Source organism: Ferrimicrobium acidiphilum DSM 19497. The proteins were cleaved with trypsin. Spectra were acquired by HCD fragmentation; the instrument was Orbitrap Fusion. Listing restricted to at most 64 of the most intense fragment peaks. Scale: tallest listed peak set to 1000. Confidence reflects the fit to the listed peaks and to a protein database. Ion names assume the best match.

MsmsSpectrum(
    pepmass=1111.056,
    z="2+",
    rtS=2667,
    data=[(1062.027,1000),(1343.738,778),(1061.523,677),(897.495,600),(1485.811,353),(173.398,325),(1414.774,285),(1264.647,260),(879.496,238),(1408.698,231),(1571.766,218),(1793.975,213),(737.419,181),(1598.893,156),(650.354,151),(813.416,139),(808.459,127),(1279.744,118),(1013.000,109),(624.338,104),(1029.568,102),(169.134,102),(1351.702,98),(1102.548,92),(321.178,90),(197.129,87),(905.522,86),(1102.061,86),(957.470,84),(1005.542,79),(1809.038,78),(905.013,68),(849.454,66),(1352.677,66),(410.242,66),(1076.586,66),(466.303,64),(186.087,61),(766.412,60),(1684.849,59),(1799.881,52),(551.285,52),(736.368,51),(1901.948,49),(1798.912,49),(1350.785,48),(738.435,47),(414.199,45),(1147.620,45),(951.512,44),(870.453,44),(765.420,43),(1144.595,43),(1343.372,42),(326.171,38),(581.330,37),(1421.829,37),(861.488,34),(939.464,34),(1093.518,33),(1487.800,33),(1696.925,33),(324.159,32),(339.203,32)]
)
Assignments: a2 (169.134) | b2 (197.129) | y3 (321.178) | internal PPE (324.159) | internal PPENL (551.285) | b6 (650.354) | b7 (813.416) | b9-H2O (939.464) | y8 (951.512) | b9 (957.470) | y18++ (1013.000) | y19++ (1061.523) | y19++ 13C (1062.027) | precursor-H2O++ (1102.061) | precursor-NH3++ (1102.548) | y11 (1264.647) | y13 (1408.698) | y14 (1571.766) | y15 (1684.849)
Rank 1: VPPENLYGSPSEIW(diox)SLVSSK
Confidence: favoured
Observed mass: 2220.097 Da